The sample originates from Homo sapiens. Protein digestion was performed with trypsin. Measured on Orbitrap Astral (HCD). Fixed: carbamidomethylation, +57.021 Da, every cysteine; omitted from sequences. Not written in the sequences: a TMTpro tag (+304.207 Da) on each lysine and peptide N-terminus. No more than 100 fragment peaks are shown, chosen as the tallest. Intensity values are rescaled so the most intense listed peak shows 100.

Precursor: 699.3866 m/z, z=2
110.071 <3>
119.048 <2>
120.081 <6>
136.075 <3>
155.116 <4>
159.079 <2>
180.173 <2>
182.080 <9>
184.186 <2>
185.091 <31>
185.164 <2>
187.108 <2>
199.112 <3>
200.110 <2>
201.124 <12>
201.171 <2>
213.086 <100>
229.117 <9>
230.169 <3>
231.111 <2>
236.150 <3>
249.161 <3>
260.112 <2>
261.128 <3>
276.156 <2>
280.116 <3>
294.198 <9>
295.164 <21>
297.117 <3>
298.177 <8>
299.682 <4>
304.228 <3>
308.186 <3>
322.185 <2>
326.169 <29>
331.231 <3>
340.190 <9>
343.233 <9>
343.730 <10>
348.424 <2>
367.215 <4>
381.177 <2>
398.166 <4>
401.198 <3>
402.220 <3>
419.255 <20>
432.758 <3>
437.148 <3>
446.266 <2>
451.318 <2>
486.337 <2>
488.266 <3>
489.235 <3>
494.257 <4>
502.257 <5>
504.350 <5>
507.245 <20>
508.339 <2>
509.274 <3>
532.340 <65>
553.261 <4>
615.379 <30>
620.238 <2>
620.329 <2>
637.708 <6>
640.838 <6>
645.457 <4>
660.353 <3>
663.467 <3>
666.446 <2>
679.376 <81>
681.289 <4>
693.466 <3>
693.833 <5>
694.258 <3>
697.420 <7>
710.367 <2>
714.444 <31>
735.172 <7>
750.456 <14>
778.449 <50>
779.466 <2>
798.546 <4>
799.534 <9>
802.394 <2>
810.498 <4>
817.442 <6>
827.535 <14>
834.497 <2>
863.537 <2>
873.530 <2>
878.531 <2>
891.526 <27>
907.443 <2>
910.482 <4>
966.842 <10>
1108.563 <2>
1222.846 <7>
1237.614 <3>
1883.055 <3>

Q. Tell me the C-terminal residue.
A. Tyrosine (Y).

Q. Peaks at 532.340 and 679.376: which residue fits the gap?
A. The gap amounts to 147.036; the matching residue is methionine (M) with oxidation at residue mass 147.035.

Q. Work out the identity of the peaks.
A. y1 at 182.08; y2 at 295.16; y4 at 507.25; y5 at 620.33; b1 at 419.26; b2 at 532.34; b3 at 679.38; b4 at 778.45; b5 at 891.53; y4-18 at 489.24; b3-64 at 615.38; b4-64 at 714.44; b5-64 at 827.54; a2 at 504.35; a5 at 863.54; internal IPD at 326.17; imm. Y at 136.08

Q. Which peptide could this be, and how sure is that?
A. NIM[Oxidation]VIPDLY
Conf.: 99%

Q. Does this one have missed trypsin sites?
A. No missed cleavages.

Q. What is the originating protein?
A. Glutamate dehydrogenase 1, mitochondrial (GLUD1, P00367), residues 421 to 429.